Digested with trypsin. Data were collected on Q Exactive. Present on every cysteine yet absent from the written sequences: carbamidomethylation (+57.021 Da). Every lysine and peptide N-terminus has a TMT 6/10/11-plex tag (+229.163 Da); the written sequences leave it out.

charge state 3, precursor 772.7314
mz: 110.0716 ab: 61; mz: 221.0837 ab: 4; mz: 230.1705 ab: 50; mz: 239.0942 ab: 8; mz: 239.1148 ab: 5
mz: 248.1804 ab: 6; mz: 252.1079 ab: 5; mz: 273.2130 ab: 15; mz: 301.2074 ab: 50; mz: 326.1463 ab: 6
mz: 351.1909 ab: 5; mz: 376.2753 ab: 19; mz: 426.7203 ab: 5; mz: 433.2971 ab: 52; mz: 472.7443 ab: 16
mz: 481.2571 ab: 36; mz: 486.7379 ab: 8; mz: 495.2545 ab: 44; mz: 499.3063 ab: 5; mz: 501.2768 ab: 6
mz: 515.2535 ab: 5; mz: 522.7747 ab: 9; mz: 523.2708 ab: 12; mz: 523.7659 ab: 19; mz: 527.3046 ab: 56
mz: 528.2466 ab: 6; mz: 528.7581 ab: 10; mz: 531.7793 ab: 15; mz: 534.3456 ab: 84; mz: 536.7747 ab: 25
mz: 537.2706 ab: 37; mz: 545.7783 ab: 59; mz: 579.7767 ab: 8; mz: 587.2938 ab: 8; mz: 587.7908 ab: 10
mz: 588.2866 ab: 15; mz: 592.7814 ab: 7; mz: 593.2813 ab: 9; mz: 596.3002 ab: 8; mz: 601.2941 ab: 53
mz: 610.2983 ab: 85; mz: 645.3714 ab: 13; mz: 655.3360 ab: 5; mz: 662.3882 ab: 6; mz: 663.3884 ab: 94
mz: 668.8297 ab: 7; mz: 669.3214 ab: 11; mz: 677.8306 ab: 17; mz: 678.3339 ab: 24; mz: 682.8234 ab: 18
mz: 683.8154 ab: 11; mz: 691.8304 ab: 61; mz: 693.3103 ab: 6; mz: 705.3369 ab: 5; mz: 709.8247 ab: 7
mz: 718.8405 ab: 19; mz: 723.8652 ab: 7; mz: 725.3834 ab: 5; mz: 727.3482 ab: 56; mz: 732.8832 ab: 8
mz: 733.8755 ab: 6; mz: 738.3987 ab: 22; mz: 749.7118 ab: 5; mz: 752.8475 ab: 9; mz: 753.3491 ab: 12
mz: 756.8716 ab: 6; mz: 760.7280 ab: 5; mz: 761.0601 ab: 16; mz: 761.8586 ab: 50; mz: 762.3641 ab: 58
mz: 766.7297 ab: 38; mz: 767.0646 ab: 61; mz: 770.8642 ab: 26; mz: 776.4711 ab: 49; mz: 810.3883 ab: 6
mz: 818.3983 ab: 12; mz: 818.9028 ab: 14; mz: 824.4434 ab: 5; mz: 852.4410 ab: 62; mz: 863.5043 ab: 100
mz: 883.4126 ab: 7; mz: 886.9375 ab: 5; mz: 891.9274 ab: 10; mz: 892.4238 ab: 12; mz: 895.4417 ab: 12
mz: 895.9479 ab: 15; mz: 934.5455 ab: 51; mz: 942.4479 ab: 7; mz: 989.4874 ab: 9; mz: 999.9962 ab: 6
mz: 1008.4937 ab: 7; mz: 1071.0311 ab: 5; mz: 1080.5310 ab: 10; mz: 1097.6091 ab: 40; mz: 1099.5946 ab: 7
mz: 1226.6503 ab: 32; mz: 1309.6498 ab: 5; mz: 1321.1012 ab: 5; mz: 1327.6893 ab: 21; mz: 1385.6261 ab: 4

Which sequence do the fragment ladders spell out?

Precursor m/z 772.7314, charge 3+, neutral mass 2315.172 Da.

y series read C-terminus first; origin at water plus a proton (19.018):
y1 376.2753: +357.2575 = K(+229.16)
y2 433.2971: +57.0218 = G
y3 534.3456: +101.0485 = T
y4 663.3884: +129.0428 = E
y5 776.4711: +113.0827 = L/I
y6 863.5043: +87.0332 = S
y7 934.5455: +71.0412 = A
y8 1097.6091: +163.0636 = Y
y9 1226.6503: +129.0412 = E
y10 1327.6893: +101.0390 = T
What is left from the last y ion to MH+: 988.49 = a stretch that the mass alone does not identify

b ladder as read from the N-terminus, with a proton (1.007) as the base:
b1 301.2074: +300.2001 = A with the terminal +229.16
b3 527.3046: +226.0972 = a gap, perhaps E + P
b5 738.3987: +211.0941 = a gap, perhaps N + P
b6 852.4410: +114.0423 = N

Across the two ladders, b 852.4410 to the complement of y 1327.6893: 137.06 = H

The steps fix A<226.0972><211.0941>NHTEYASLETGK, where a mass stands for residues that they leave open. L stands for leucine or isoleucine, which have the same mass.

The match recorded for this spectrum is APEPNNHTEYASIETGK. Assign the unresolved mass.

226.0972: PE, 226.095 by calculation
211.0941: PN, 211.096 by calculation
Whole peptide: calculated 2315.180 Da, measured 2315.172.

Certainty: very high, 99%
Peak identities: H immonium (110.07), whole tag (230.17), HT internal (239.11), NH internal (252.11), a1 (273.21), b1 (301.21), PNN internal (326.15), y1 (376.28), y2 (433.30), b7-NH3++ (486.74), b7++ (495.25), a3 (499.31), b3 (527.30), y3 (534.35), b8-H2O++ (536.77), b8++ (545.78), b9-H2O++ (601.29), b9++ (610.30), y4-H2O (645.37), y4 (663.39), b10-H2O++ (682.82), b10++ (691.83), b11-NH3++ (718.84), b11++ (727.35), y11++ (732.88), b5 (738.40), b12-H2O++ (761.86), b12-H2O++ isotope (762.36), precursor-H2O+++ (766.73), precursor-NH3+++ (767.06), b12++ (770.86), y5 (776.47), b13-H2O++ (818.40), b13-H2O++ isotope (818.90), a6 (824.44), b6 (852.44), y6 (863.50), b14-NH3++ (883.41), y14-NH3++ (886.94), b14++ (891.93), b14++ isotope (892.42), y14++ (895.44), y14++ isotope (895.95), y7 (934.55), b15++ (942.45), y16++ (1008.49), y8 (1097.61), y9 (1226.65), y10 (1327.69)